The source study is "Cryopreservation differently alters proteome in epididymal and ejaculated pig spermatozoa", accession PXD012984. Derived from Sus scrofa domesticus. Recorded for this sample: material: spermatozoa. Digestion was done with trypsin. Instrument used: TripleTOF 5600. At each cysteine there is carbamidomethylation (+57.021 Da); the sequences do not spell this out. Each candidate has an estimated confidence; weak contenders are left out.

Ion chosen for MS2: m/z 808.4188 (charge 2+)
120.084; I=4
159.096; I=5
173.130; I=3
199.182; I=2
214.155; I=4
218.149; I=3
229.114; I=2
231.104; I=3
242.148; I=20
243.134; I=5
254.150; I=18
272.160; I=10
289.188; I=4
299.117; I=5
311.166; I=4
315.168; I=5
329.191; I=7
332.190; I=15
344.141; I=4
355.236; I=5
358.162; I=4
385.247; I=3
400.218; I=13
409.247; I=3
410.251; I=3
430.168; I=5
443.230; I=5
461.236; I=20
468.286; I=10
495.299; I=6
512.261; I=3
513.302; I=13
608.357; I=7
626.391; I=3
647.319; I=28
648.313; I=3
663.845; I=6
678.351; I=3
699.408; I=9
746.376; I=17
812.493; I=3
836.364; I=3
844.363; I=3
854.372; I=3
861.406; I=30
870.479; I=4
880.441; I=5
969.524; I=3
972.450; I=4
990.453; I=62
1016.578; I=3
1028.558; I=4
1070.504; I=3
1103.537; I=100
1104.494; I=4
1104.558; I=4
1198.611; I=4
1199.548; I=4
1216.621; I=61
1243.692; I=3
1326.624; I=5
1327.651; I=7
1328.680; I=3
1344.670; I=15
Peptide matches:
1. ASLQLLEDVWENAK [0.99]
Monoisotopic mass: 1614.8253 Da
Explained intensity: 78%
Bonds covered: 10 of 13
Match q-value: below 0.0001
Protein match: NAD(P)(+)--arginine ADP-ribosyltransferase (ART3, A0A4X1SYL8)
Location: 61-74
Residues the ladder does not order: A1-L3, A13-K14
Peak labels: 218.149 = y2 +AK, 332.190 = y3 +N, 461.236 = y4 +E, 647.319 = y5 +W, 746.376 = y6 +V, 861.406 = y7 +D, 990.453 = y8 +E, 1103.537 = y9 +L, 1216.621 = y10 +L, 1344.670 = y11 +Q, 272.160 = b3 +ASL, 400.218 = b4 +Q, 513.302 = b5 +L, 626.391 = b6 +L, 969.524 = b9 +EDV, 315.168 = y3-17, 443.230 = y4-18, 972.450 = y8-18, 1198.611 = y10-18, 1327.651 = y11-17, 663.845 = y11-18^2, 254.150 = b3-18, 495.299 = b5-18, 214.155 = internal LQ-28, 242.148 = internal LQ, 243.134 = internal LE, 355.236 = internal LQL, 358.162 = internal LED, 430.168 = internal WEN